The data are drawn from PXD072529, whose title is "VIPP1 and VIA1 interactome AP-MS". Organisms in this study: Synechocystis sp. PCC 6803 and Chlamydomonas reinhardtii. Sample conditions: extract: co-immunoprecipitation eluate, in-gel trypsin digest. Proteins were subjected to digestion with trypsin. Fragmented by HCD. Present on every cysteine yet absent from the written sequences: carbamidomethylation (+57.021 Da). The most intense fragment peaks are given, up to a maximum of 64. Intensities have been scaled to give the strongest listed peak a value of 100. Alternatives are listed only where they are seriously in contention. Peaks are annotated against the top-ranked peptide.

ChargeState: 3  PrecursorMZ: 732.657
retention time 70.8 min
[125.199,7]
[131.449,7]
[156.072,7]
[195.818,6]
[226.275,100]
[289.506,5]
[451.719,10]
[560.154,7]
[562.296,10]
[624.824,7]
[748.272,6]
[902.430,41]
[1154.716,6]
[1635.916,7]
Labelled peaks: 562.296 y6, 902.430 y10, 451.719 y10^2
Rank 1: NFACM(ox)GVACGPLPGADAASTGR
Chance of being right: 60%
Neutral mass: 2194.949 Da